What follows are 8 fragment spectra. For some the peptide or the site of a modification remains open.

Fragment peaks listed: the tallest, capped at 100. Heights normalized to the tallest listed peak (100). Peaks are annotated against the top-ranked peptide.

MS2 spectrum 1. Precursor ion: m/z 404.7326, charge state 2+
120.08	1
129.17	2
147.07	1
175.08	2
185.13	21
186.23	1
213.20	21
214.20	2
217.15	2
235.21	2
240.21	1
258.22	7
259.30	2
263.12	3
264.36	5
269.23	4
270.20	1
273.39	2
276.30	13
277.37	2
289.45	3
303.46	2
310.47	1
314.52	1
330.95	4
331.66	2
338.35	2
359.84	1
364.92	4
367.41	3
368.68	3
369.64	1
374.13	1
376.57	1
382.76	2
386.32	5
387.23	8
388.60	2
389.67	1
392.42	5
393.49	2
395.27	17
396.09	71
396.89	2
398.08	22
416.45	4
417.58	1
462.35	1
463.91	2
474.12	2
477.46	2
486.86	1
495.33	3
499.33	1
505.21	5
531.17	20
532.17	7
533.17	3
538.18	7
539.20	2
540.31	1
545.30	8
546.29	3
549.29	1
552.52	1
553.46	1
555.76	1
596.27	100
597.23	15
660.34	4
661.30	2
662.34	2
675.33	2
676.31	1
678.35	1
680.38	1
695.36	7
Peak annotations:
495.33 → y4+
596.27 → y5+ +T
695.36 → y6+ +V
213.20 → b2+ +IV
185.13 → a2+
396.09 → parent-H2O++
597.23 → y5+ iso1
Match: IVTQGYK (fairly high, 85%); alternatively other (very low, 15%)
Cleavages seen: 3 of 6 | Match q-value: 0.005 | Observed mass: 807.451 Da

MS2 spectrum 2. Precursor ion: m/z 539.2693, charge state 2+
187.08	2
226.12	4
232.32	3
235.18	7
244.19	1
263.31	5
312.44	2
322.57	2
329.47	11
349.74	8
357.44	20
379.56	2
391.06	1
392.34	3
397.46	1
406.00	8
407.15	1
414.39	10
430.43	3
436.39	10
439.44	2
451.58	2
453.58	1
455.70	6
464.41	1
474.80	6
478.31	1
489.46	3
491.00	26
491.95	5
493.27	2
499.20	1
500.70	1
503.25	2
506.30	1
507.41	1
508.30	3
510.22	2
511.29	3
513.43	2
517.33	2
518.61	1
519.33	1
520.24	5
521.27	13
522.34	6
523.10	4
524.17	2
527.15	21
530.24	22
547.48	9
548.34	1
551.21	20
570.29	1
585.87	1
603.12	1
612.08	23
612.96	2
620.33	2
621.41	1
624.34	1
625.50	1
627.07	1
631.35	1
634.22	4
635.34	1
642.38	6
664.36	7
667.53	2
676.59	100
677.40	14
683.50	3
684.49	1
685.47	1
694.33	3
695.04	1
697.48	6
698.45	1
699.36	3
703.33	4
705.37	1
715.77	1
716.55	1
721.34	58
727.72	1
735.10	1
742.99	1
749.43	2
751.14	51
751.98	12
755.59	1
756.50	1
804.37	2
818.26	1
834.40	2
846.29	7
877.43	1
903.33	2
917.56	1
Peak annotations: no assignments
Match: none found
Observed mass: 1076.524 Da

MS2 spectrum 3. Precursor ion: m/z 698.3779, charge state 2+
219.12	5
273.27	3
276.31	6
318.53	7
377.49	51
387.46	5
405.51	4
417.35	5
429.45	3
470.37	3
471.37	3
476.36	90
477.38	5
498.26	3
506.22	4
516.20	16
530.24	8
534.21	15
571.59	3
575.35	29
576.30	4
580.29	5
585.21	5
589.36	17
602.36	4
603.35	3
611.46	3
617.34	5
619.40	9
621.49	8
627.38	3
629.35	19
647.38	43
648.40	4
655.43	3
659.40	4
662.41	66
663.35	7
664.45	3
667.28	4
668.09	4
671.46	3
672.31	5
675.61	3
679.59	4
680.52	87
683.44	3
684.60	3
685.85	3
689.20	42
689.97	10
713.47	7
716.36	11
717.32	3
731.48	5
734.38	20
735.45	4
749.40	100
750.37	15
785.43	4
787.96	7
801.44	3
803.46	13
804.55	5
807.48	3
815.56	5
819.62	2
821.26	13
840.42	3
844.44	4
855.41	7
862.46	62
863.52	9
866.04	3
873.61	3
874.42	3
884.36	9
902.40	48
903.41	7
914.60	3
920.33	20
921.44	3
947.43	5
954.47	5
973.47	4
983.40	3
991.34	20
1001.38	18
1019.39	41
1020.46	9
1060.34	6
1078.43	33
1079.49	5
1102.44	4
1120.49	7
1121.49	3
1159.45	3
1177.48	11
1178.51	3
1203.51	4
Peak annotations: no assignments
Match: no confident match
Observed mass: 1394.741 Da

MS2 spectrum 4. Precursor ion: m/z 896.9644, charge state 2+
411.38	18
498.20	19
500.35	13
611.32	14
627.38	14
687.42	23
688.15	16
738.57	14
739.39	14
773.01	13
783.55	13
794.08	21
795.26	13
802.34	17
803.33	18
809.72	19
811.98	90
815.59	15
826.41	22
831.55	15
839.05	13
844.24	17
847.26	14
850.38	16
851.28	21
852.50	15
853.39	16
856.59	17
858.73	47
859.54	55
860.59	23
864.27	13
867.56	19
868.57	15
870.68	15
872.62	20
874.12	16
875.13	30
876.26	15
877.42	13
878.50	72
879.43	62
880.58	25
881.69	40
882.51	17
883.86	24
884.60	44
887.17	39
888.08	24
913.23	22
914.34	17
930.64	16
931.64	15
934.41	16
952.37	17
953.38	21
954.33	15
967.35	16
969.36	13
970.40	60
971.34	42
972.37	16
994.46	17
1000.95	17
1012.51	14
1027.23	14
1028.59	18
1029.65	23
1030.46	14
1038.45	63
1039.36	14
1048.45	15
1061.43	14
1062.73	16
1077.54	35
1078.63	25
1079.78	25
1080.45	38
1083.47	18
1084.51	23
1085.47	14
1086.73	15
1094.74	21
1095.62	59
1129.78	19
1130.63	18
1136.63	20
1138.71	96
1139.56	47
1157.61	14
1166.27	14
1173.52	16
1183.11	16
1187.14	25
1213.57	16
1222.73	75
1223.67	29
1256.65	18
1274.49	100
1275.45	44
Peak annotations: no assignments
Match: no confident match
Observed mass: 1791.914 Da

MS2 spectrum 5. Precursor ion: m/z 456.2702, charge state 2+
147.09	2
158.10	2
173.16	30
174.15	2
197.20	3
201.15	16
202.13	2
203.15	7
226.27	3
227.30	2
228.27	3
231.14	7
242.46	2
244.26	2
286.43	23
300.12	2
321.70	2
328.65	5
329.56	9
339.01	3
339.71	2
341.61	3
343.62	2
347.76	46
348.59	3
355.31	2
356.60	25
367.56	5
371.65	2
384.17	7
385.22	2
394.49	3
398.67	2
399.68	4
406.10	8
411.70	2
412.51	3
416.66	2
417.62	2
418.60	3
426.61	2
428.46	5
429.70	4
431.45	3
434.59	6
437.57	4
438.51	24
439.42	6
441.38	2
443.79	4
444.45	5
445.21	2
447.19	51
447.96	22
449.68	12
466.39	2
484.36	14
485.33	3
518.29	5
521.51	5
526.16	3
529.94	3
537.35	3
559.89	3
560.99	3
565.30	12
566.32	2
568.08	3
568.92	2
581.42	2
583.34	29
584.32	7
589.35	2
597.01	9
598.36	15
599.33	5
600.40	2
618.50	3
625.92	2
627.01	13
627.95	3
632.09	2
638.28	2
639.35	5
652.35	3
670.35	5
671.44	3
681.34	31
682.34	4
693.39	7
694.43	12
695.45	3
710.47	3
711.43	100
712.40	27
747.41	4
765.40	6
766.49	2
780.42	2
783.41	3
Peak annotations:
147.09 → y1+ +K
484.36 → y4+ +HSL
583.34 → y5+ +V
711.43 → y6+ +Q
406.10 → y7++ +V
201.15 → b2+ +TV
565.30 → b5+ +QVH
652.35 → b6+ +S
765.40 → b7+ +L
693.39 → y6-H2O+
694.43 → y6-NH3+
747.41 → b7-H2O+
173.16 → a2+
447.19 → parent-H2O++
485.33 → y4+ iso1
584.32 → y5+ iso1
695.45 → y6-NH3+ iso1
712.40 → y6+ iso1
766.49 → b7+ iso1
Match: TVQVHSLK (fairly high, 95%)
Cleavages seen: 7 of 7 | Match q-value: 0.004 | Observed mass: 910.526 Da

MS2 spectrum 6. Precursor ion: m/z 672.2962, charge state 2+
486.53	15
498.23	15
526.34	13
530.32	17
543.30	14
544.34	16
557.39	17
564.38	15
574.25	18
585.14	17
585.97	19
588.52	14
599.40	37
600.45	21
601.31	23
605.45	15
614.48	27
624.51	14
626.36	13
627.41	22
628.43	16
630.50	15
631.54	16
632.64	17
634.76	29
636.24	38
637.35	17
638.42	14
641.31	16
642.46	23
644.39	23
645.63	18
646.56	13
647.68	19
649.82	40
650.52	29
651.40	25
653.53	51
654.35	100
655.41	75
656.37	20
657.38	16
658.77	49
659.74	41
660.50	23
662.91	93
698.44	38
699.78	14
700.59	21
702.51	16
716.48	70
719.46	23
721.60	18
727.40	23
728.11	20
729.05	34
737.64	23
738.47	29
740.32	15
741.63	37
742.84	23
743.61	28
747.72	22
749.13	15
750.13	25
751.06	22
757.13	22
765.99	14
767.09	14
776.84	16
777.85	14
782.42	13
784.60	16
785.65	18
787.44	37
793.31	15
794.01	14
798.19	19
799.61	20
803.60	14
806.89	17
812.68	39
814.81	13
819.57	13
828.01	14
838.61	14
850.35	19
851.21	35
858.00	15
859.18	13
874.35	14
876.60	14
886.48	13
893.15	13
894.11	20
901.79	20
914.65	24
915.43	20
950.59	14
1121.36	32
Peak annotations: no assignments
Match: no peptide assigned
Observed mass: 1342.578 Da

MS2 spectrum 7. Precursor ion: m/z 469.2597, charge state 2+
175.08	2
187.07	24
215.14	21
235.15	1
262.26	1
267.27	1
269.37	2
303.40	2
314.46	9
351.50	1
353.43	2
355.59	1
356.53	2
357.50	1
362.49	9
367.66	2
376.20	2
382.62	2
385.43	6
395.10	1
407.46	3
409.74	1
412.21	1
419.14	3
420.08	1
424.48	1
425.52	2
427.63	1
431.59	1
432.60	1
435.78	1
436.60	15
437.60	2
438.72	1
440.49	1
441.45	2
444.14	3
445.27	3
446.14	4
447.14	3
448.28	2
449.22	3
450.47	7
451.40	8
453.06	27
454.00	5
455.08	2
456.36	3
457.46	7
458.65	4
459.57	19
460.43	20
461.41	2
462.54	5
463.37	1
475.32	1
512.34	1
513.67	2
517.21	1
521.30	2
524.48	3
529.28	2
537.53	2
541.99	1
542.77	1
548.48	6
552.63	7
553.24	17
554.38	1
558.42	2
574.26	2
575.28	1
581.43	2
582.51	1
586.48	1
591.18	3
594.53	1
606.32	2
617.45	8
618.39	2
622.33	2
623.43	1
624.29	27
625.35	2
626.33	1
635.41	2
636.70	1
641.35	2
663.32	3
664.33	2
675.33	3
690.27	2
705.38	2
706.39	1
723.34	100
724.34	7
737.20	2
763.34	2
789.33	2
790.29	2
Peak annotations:
553.24 → y4+
624.29 → y5+ +A
723.34 → y6+ +V
362.49 → y6++
215.14 → b2+ +TI
449.22 → y3-NH3+
606.32 → y5-H2O+
187.07 → a2+
460.43 → parent-H2O++
554.38 → y4+ iso1
625.35 → y5+ iso1
724.34 → y6+ iso1
Match: TIVASYQR (fairly high, 90%)
Cleavages seen: 3 of 7 | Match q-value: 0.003 | Observed mass: 936.505 Da

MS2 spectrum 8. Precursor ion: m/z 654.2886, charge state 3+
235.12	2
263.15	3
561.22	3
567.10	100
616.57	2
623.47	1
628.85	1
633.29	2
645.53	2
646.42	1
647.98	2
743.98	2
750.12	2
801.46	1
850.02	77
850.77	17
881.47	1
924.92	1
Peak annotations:
850.02 → y15++
567.10 → y15+++
263.15 → b2+ +LC(mmts)
235.12 → a2+
Match: LC(mmts)PDGLLFDDSNPSHER (fairly high, 90%)
Cleavages seen: 1 of 16 | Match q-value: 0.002 | Observed mass: 1959.844 Da

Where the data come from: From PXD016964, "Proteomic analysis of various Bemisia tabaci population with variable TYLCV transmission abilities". The sample is from Bemisia tabaci. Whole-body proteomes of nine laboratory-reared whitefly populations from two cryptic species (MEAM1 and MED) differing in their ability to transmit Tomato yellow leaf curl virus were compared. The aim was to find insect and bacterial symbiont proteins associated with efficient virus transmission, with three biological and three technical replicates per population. Adults ground in liquid nitrogen, TCA-acetone precipitation, urea solubilisation, DTT reduction, MMTS blocking, trypsin digestion, SPE desalting; nanoLC C18 on LTQ Orbitrap Velos, top-10 DDA, triplicate injections with blanks. The sample: material: whole adult insects; medium: cotton seedlings. Cleaved with trypsin. Acquisition instrument: LTQ Orbitrap Velos. The fragment scans are low resolution (about ±0.5 m/z).